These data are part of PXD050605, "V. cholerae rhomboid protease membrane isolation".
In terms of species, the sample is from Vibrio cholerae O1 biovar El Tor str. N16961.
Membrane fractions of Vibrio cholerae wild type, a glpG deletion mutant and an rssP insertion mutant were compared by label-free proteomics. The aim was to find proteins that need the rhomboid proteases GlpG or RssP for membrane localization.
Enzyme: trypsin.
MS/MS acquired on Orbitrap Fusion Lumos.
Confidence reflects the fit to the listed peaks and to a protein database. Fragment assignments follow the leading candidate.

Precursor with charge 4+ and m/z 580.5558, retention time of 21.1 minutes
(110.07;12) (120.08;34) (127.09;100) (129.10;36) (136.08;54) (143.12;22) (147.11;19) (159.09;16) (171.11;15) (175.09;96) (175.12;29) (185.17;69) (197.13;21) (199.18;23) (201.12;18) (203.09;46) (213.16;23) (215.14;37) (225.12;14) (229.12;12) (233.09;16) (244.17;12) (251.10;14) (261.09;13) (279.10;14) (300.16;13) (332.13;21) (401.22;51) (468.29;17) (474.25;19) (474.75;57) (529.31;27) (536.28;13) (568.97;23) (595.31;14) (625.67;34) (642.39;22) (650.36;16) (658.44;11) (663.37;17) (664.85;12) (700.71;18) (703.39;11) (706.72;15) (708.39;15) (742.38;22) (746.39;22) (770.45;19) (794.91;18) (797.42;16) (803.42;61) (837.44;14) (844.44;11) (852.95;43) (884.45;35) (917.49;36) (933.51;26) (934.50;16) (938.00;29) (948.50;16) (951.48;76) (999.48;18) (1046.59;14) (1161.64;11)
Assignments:
y_1 175.12
y_3 401.22
y_4 529.31
y_5 642.39
y_6 770.45
y_7 933.51
y_8 1046.59
y_12^2+ 746.39
y_13^2+ 803.42
y_14^2+ 852.95
y_14^3+ 568.97
y_16^2+ 938.00
y_16^3+ 625.67
y_17^3+ 663.37
b_2 203.09
b_3 332.13
y_13-NH3^2+ 794.91
y_14-NH3^2+ 844.44
b_17-NH3^2+ 951.48
a_2 175.09
int LG-CO 143.12
int LG 171.11
int LV-CO 185.17
int DI-CO 201.12
int LV 213.16
int DI 229.12
int ME-CO 233.09
int ME 261.09
int ELG 300.16
int LKPE 468.29
imm Y 136.08
Best match: AMELGLVNSDKDIYQLKPER, probability 99%
Modified residues: none
Chemical formula: C101H167N27O33S
Monoisotopic mass: 2318.1940 Da
Precursor error: +0.0 ppm
Intensity explained: 56%
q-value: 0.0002
Protein: Plasmid-related protein (VC_0490, Q9KUM5)
Residues: 241-260
Protein's organism: Vibrio cholerae
Neutral mass: 2318.194 Da